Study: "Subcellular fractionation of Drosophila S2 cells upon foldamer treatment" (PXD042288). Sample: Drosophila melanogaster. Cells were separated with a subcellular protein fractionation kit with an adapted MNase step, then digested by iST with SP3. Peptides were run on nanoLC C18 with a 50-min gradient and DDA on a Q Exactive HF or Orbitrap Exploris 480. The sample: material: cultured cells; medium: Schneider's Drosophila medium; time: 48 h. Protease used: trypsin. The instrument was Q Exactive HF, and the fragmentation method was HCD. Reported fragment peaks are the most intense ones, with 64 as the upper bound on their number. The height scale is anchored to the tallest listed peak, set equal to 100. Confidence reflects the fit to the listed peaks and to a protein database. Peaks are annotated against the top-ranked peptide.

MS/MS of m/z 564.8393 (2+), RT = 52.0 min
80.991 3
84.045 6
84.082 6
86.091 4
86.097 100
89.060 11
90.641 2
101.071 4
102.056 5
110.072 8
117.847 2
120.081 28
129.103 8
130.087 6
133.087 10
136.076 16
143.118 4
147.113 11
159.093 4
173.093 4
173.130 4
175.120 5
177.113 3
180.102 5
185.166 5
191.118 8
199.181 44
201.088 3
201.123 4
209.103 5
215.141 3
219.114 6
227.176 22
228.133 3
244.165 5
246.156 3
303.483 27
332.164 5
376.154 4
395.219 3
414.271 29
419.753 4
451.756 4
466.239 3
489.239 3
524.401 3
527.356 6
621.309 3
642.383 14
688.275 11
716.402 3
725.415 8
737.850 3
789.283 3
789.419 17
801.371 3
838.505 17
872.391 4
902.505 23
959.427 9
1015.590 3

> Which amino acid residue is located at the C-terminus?
Lysine, K.

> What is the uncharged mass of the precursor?
In daltons, 1127.664, from (m/z − 1.00728) × 2.

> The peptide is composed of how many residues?
It contains 10 residues.

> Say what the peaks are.
147.113 is y(1) | 414.271 is y(4) | 527.356 is y(5) | 642.383 is y(6) | 789.419 is y(7) | 902.505 is y(8) | 451.756 is y(8)^2+ | 1015.590 is y(9) | 227.176 is b(2) | 129.103 is y(1)-H2O | 130.087 is y(1)-NH3 | 838.505 is y(8)-CH4SO | 419.753 is y(8)-CH4SO^2+ | 199.181 is a(2) | 376.154 is internal-IM[Oxidation]D | 489.239 is internal-IIM[Oxidation]D | 84.082 is imm(K-NH3) | 86.097 is imm(L/I)

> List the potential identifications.
IIIM[Oxidation]DLPGIK (confidence 0.99)